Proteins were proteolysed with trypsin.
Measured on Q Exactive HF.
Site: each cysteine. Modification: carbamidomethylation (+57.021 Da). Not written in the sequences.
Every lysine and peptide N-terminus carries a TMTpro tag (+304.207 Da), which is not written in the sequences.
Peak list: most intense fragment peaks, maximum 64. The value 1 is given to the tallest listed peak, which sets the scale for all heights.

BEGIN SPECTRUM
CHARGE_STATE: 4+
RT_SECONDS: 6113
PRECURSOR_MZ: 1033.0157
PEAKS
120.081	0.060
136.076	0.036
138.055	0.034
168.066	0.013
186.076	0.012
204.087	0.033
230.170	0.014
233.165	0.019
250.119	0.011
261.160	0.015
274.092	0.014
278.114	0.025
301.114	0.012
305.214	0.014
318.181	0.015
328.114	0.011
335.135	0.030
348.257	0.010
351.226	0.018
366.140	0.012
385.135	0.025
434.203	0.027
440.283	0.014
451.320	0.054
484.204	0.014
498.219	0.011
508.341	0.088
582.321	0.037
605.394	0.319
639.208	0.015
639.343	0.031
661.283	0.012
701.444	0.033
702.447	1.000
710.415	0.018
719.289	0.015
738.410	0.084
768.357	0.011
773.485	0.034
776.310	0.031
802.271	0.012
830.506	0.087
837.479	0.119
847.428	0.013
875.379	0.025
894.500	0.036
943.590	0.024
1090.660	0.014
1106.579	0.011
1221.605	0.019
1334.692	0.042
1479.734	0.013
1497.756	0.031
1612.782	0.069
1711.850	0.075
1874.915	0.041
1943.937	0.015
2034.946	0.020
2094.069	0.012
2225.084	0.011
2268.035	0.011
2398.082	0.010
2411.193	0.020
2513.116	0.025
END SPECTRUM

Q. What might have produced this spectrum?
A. NYGVVGPDDLYDVYCYAEDLNGELFLGAPPGK (0.99)

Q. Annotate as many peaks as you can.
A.
451.32: y1 +K
508.34: y2 +G
605.39: y3 +P
702.45: y4 +P
773.49: y5 +A
830.51: y6 +G
943.59: y7 +L
1090.66: y8 +F
582.32: b2 +NY
639.34: b3 +G
738.41: b4 +V
837.48: b5 +V
894.50: b6 +G
1106.58: b8 +PD
1221.61: b9 +D
1334.69: b10 +L
1497.76: b11 +Y
1612.78: b12 +D
1711.85: b13 +V
1874.92: b14 +Y
2034.95: b15 +C
2398.08: b18 +YAE
2513.12: b19 +D
1479.73: b11-H2O
710.42: a4
233.17: internal-LF-CO
261.16: internal-LF
301.11: internal-NGE
318.18: internal-FLG
328.11: internal-PDD
385.14: internal-GPDD
719.29: internal-PDDLYD
120.08: immonium F
136.08: immonium Y
305.21: tag ion

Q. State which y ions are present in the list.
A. y1, y2, y3, y4, y5, y6, y7 and y8.

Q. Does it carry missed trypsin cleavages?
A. Zero.

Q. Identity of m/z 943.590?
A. Peak m/z 943.590 -> y7: the last 7 residues (LGAPPGK), charge 1+.